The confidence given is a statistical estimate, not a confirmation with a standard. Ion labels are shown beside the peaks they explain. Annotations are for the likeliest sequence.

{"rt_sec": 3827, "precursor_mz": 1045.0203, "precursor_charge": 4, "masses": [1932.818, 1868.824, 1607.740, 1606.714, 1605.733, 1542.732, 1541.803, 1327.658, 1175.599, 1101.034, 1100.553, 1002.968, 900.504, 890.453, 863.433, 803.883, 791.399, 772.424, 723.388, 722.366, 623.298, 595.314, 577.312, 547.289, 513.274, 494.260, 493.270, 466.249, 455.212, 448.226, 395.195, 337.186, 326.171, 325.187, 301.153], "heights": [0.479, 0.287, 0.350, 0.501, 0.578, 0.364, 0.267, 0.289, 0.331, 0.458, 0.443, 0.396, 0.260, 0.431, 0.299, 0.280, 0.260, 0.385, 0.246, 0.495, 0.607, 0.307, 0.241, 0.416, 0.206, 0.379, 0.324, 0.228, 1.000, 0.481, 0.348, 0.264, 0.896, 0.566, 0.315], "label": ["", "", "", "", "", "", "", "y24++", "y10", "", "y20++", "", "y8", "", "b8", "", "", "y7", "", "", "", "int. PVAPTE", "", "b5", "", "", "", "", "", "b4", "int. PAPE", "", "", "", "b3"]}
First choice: TAQFVQSTPVQPAPAPEVEPVAPTEPM(ox)ADFQQASQNKPK (uncertain)
Observed mass: 4176.052 Da

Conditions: The sample was obtained from Streptococcus pneumoniae TIGR4. Sample conditions: strain: TIGR4; material: purified 70S ribosome; extract: in-gel trypsin digest, three gel slices. Peptides were generated by digestion with trypsin. Instrument of acquisition: Q Exactive HF.